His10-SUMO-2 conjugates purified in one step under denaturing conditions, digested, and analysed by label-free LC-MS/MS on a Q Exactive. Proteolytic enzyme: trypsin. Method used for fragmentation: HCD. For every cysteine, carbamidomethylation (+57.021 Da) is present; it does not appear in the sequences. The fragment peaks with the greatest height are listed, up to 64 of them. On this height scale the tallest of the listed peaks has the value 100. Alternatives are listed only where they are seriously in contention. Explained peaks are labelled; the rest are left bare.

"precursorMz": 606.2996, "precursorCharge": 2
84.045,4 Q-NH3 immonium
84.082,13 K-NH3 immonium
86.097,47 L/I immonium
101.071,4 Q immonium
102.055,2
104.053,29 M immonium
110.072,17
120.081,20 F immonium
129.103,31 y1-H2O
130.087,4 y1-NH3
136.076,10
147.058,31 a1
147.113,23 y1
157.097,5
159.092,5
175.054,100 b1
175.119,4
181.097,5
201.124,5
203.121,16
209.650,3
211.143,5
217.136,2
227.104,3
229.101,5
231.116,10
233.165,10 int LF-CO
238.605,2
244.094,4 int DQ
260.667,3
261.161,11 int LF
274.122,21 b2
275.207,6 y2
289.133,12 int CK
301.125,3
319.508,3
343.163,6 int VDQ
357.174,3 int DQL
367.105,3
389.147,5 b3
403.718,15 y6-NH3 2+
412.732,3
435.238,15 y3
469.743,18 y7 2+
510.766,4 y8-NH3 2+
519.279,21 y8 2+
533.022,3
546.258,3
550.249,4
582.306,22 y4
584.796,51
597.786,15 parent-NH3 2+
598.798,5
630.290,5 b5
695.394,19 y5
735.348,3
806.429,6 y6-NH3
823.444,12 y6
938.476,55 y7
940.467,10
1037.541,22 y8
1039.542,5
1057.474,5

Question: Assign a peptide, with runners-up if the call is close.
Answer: [Carbamyl]-MVDQLFCKK
ID confidence: secure
Could also be: -